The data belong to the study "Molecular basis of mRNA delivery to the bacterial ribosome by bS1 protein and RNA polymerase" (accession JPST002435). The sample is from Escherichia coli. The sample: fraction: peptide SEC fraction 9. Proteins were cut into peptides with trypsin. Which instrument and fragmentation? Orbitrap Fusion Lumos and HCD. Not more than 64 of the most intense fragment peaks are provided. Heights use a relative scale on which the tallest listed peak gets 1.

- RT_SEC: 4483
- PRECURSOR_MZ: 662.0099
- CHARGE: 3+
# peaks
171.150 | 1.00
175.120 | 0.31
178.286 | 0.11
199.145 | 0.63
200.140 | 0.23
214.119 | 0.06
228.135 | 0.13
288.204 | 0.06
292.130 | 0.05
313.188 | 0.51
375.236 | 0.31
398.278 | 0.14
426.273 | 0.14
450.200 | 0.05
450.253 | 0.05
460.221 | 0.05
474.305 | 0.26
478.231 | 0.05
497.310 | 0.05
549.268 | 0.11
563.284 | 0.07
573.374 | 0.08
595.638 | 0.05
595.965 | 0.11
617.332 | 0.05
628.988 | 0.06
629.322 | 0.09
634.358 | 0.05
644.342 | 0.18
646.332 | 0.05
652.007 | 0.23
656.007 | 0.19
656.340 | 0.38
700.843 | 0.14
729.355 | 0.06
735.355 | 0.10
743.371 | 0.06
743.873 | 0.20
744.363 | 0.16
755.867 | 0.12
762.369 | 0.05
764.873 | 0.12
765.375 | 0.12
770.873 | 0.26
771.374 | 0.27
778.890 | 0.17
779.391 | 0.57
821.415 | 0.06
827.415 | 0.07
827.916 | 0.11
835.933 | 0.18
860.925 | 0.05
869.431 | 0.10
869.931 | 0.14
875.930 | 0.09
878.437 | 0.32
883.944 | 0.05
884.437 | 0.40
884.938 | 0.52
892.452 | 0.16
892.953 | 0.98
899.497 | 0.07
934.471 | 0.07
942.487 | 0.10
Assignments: -
ID: unknown